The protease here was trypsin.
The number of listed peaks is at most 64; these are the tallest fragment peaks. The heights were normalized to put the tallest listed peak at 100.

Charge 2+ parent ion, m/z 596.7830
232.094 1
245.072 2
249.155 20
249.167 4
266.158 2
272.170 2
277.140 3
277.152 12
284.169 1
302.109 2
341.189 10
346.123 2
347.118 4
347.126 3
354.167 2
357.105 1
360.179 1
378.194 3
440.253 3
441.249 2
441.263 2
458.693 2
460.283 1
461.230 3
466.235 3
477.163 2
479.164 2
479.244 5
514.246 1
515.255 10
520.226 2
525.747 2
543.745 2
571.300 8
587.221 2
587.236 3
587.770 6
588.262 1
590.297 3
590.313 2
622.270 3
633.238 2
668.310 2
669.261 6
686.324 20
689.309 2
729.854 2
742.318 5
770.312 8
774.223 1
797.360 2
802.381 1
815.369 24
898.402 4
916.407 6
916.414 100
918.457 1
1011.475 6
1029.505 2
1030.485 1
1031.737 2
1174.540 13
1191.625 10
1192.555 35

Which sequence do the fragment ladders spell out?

Precursor neutral mass is 1191.551 Da (m/z 596.7830, charge state 2+).

y ladder as read from the C-terminus, with water plus a proton (19.018) as the base:
y2 284.169: +265.151 = a gap, perhaps H + K
y3 341.189: +57.020 = G
y4 440.253: +99.064 = V
y5 571.300: +131.047 = M
y6 686.324: +115.024 = D
y7 815.369: +129.045 = E
y8 916.414: +101.045 = T
y9 1029.505: +113.091 = L/I
How far from the last y ion to MH+? 163.05 = Y

b series from the N-terminal end, starting value H+ (1.007):
b2 277.152: +276.145 = a gap, perhaps L/I + Y
b3 378.194: +101.042 = T
b5 622.270: +244.076 = a gap, perhaps D + E, or M(+15.99) + P

That gives YLTEDMVG{265.151}; these steps do not settle the rest. Any L could be I.

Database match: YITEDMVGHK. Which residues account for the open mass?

265.151 = HK (calculated 265.154)
Calculated mass 1191.559 Da; observed 1191.551 Da.

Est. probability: 99%
Ion assignments:
249.155 a2
266.158 y2-H2O
277.152 b2
284.169 y2
341.189 y3
346.123 int(TED)
378.194 b3
440.253 y4
477.163 int(TEDM)
515.255 y9++
571.300 y5
587.770 p-H2O++
588.262 p-NH3++
622.270 b5
668.310 y6-H2O
686.324 y6
797.360 y7-H2O
815.369 y7
898.402 y8-H2O
916.414 y8
1011.475 y9-H2O
1029.505 y9
1192.555 p